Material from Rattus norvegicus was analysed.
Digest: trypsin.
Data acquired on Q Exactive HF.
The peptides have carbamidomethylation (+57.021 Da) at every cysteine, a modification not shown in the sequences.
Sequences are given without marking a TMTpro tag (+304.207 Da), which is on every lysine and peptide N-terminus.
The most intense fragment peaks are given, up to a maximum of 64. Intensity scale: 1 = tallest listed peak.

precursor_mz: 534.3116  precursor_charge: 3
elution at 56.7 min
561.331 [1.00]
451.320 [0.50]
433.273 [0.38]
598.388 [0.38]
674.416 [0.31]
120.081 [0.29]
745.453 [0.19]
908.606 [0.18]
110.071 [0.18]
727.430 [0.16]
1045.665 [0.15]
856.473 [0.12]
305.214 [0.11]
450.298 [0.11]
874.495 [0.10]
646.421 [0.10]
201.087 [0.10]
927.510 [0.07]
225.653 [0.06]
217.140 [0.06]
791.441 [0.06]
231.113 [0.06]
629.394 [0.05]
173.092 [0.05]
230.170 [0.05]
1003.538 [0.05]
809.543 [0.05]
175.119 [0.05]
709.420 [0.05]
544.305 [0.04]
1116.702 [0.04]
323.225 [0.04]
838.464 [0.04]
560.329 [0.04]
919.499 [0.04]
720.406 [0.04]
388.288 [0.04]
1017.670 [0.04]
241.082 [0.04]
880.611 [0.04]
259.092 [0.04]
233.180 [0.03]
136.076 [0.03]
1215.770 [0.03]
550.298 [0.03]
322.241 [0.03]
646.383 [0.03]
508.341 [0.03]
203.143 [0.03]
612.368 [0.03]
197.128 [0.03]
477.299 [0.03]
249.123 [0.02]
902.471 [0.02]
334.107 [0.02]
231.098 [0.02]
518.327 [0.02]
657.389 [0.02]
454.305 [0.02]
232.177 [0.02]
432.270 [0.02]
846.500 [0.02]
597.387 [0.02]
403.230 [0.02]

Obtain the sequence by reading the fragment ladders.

The precursor has m/z 534.3116 and charge 3+, which gives a neutral mass of 1599.913 Da.

Stepping through the y ions from the C-terminus, beginning from water plus a proton (19.018):
y1 451.320: +432.302 = K(+304.21)
y2 598.388: +147.068 = F
y3 727.430: +129.042 = E
y4 856.473: +129.043 = E
y5 927.510: +71.037 = A
From: last y ion; to: whole peptide (MH+); difference: 673.41 = an open gap

From a start of one proton (1.007), the b ions read from the N-terminal end:
b1 433.273: +432.266 = Q with the terminal +304.21
b2 561.331: +128.058 = Q
b3 674.416: +113.085 = L/I
b4 745.453: +71.037 = A
b5 874.495: +129.042 = E
b6 1003.538: +129.043 = E
The last b ion falls 579.37 short of MH+ minus water, which corresponds to tentatively F + K(+304.21), order unknown

The matching peptide is QQIAEEFK; 1599.912 Da is its calculated mass. These steps cannot tell L from I.

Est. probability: 0.99
Fragment ions:
m/z 561.331: b2
m/z 451.320: y1
m/z 433.273: b1
m/z 598.388: y2
m/z 674.416: b3
m/z 120.081: imm(F)
m/z 745.453: b4
m/z 727.430: y3
m/z 856.473: y4
m/z 305.214: cleaved tag
m/z 874.495: b5
m/z 646.421: a3
m/z 201.087: AE internal
m/z 927.510: y5
m/z 173.092: AE-CO internal
m/z 1003.538: b6
m/z 709.420: y3-H2O
m/z 544.305: b2-NH3
m/z 838.464: y4-H2O
m/z 241.082: EE-H2O internal
m/z 259.092: EE internal
m/z 231.098: EE-CO internal
m/z 657.389: b3-NH3
m/z 846.500: a5